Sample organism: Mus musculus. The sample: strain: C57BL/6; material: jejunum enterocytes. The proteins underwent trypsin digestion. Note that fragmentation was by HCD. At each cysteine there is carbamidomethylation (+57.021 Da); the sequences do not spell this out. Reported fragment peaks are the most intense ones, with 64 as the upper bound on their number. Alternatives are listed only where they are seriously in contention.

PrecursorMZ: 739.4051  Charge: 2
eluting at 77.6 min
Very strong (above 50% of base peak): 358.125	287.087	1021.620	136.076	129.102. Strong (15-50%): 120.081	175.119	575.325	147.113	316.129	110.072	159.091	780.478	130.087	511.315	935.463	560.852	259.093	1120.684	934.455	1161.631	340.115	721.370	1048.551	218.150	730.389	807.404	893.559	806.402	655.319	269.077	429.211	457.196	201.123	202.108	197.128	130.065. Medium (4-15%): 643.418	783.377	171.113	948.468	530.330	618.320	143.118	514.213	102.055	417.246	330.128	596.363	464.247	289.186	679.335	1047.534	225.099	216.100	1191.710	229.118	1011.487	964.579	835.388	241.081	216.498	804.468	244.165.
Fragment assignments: y1 147.11, y2 218.15, y3 289.19, y4 417.25, y5 530.33, y6 643.42, y7 780.48, y8 893.56, y9 964.58, y10 1021.62, y10(2+) 511.32, y11 1120.68, y11(2+) 560.85, y12 1191.71, y12(2+) 596.36, b2 287.09, b3 358.13, b4 457.20, b5 514.21, b8 835.39, b9 948.47, y1-18 129.10, y1-17 130.09, y2-17 201.12, b2-18 269.08, b3-18 340.12, a2 259.09, a3 330.13, a8 807.40, precursor-18(2+) 730.39, AV-28 internal 143.12, AV internal 171.11, imm(E) 102.06, imm(H) 110.07
Plausible peptides:
  (+42.01)-DEAVGALHLIQAAK: 0.80